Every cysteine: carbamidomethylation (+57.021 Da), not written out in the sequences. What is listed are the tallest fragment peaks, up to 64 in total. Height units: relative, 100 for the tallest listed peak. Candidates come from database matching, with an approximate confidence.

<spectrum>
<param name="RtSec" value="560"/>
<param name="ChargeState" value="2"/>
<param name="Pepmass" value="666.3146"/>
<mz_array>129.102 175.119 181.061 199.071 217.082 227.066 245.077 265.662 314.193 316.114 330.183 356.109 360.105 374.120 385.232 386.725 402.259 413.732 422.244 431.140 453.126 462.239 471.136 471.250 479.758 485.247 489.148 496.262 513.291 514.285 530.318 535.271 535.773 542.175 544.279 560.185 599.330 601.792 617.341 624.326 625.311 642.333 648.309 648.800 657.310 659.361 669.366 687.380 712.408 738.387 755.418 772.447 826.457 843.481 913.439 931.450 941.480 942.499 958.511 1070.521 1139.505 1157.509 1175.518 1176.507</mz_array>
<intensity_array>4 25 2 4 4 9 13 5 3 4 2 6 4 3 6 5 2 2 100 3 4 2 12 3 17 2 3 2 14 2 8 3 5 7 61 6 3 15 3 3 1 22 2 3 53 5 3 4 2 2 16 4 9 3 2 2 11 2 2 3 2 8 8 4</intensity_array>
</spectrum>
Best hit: EDEDALEQARR - 0.99
PTMs: none; Molecular formula: C52H86N18O23; Calculated monoisotopic mass: 1330.6113 Da; Mass error: +2.5 ppm; Matched intensity: 87%; Protein match: Bromodomain-containing protein 4 (BRD4, O60885); Location: 1264-1274; Observed mass: 1330.615 Da; Residues whose order the peaks leave open: A9-R10
Fragment annotation:
175.119,y1
402.259,y3
530.318,y4
659.361,y5
330.183,y5²⁺
772.447,y6
386.725,y6²⁺
843.481,y7
422.244,y7²⁺
958.511,y8
479.758,y8²⁺
544.279,y9²⁺
601.792,y10²⁺
245.077,b2
374.120,b3
489.148,b4
560.185,b5
1157.509,b10
314.193,y2-NH3
385.232,y3-NH3
513.291,y4-NH3
642.333,y5-NH3
755.418,y6-NH3
826.457,y7-NH3
413.732,y7-NH3²⁺
941.480,y8-NH3
471.250,y8-NH3²⁺
1070.521,y9-NH3
535.271,y9-H2O²⁺
535.773,y9-NH3²⁺
227.066,b2-H2O
356.109,b3-H2O
471.136,b4-H2O
542.175,b5-H2O
1139.505,b10-H2O
217.082,a2
657.310,p-H2O²⁺
316.114,int(EDA)
360.105,int(DED)
431.140,int(DEDA)
485.247,int(EQAR)

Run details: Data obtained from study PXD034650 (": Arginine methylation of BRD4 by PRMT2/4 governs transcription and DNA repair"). The material is from Homo sapiens. enzyme=trypsin. Acquired on Orbitrap Fusion Lumos with HCD.